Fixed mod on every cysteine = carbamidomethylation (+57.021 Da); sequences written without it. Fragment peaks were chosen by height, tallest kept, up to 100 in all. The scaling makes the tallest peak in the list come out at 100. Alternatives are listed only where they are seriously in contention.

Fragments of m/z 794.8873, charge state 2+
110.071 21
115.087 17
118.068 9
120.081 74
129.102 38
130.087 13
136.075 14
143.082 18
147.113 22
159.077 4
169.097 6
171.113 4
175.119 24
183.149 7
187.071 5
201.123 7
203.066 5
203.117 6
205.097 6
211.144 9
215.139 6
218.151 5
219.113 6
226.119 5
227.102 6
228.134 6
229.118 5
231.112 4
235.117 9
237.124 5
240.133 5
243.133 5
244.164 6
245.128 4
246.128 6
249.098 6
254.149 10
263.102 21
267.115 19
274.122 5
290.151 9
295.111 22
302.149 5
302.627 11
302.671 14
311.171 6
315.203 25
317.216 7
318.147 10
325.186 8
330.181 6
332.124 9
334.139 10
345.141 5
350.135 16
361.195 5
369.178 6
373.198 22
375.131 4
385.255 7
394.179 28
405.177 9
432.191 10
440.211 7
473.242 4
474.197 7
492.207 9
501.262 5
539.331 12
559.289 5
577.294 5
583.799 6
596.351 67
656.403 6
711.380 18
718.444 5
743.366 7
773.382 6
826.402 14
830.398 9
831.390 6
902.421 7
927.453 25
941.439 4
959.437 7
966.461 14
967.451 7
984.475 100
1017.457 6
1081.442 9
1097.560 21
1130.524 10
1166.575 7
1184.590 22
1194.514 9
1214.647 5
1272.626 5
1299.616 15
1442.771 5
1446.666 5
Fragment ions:
m/z 175.119: y1 +R
m/z 385.255: y3 +PL
m/z 539.331: y5 +PG
m/z 596.351: y6 +G
m/z 711.380: y7 +D
m/z 826.402: y8 +D
m/z 927.453: y9 +T
m/z 984.475: y10 +G
m/z 1097.560: y11 +L
m/z 1184.590: y12 +S
m/z 1299.616: y13 +D
m/z 143.082: b2 +AA
m/z 290.151: b3 +F
m/z 405.177: b4 +D
m/z 492.207: b5 +S
m/z 966.461: y10-18
m/z 967.451: y10-17
m/z 1166.575: y12-18
m/z 583.799: y12-18^2
m/z 474.197: b5-18
m/z 115.087: a2
m/z 159.077: int. GT
m/z 171.113: int. LG
m/z 183.149: int. PL-28
m/z 201.123: int. SL
m/z 203.066: int. DS
m/z 211.144: int. PL
m/z 219.113: int. AF
m/z 263.102: int. FD
m/z 332.124: int. FDS-18
m/z 334.139: int. AFD
m/z 350.135: int. FDS
m/z 120.081: immonium F
Best hit: AAFDSLGTDDGPGPLR
Confidence: 0.99
Mods: none | Mass error: +4.5 ppm | Matched intensity: 50% | Organism: Brachypodium distachyon | Order taken from the database: P12-G13, P14-L15

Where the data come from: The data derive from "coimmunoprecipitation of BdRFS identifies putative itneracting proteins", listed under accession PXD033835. Source species: Brachypodium distachyon. Recorded for this sample: material: leaf; health: healthy; extract: co-immunoprecipitation eluate, in-gel trypsin digest. Enzyme used for proteolysis: trypsin. Spectra were recorded on Q Exactive HF using HCD fragmentation.